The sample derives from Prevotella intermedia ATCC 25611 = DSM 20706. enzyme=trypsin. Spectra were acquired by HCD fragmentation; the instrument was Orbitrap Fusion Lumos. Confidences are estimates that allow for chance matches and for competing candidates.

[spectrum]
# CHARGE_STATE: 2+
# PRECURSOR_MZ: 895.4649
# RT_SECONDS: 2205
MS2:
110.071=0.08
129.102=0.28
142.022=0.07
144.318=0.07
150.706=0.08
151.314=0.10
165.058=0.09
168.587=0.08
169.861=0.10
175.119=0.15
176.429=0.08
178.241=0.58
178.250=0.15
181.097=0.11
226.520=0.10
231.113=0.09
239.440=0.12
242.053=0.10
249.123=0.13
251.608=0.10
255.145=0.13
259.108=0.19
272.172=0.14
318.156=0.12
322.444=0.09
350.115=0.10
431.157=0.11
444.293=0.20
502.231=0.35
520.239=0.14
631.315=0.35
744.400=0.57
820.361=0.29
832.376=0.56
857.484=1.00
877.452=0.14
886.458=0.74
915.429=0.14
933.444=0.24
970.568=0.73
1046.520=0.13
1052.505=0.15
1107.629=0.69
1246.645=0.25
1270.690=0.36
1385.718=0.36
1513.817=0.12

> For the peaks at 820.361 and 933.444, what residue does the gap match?
The gap equals 113.083 and corresponds to leucine or isoleucine (L/I), which has a residue mass of 113.084.

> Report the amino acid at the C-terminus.
R = arginine.

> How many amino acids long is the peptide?
It contains 15 residues.

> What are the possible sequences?
1) [+42.0106]-SFKDYHIILASNSPR | very high

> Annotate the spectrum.
ion	m/z
imm H	110.07
y1	175.12
a2	249.12
y2-17	255.15
b2-18	259.11
y2	272.17
b4-18	502.23
b4	520.24
y6	631.32
y7	744.40
b6	820.36
y8	857.48
p-18(2+)	886.46
b7-18	915.43
b7	933.44
y9	970.57
b8	1046.52
y10	1107.63
y11	1270.69
y12	1385.72
y13	1513.82

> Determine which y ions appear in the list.
y1, y2, y6, y7, y8, y9, y10, y11, y12 and y13.